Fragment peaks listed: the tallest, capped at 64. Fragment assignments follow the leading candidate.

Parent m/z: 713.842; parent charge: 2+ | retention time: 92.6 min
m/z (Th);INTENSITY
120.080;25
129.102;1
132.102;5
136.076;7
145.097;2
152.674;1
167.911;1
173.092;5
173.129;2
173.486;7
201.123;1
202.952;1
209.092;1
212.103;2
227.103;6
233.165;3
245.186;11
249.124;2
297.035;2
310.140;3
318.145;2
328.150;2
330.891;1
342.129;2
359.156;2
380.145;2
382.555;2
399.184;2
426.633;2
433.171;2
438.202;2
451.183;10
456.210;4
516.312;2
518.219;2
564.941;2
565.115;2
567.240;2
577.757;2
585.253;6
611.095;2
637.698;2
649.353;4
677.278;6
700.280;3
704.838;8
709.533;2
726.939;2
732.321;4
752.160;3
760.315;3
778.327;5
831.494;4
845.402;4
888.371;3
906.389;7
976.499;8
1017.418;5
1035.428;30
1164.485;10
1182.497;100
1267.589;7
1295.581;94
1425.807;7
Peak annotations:
132.102,y1
245.186,y2
649.353,y5
976.499,y8
173.092,b2
451.183,b4
677.278,b6
778.327,b7
906.389,b8
1035.428,b9
1182.497,b10
1295.581,b11
318.145,b3-H2O
433.171,b4-H2O
760.315,b7-H2O
888.371,b8-H2O
1017.418,b9-H2O
1164.485,b10-H2O
145.097,a2
1267.589,a11
704.838,precursor-H2O²⁺
209.092,int PE-H2O
227.103,int PE
310.140,int PET-H2O
328.150,int PET
342.129,int DPE
359.156,int ETQ
380.145,int TYD
456.210,int PETQ
585.253,int PETQE
732.321,int PETQEF
120.080,imm. F
136.076,imm. Y
Putative IDs:
1. ATYDPETQEFIL | very strong, 99%
Modified residues: none | Calculated monoisotopic mass: 1425.6664 Da | Explained intensity: 84% | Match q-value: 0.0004 | Protein: Peroxisomal acyl-coenzyme A oxidase 1 (ACOX1, Q15067) | Location: 154-165 | Measured neutral mass: 1425.669 Da

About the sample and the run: The sample analysed here came from Homo sapiens. Conditions of this sample: run type: fraction series; strain: SK-N-MC expressing HLA-A*02:01; material: cells; health: Ewing sarcoma; treatment: untreated; extract: HLA class I peptides (bb7.2 immunoprecipitation); fraction: 6. Digestion protocol: none (no protease). Acquisition instrument: Orbitrap Fusion.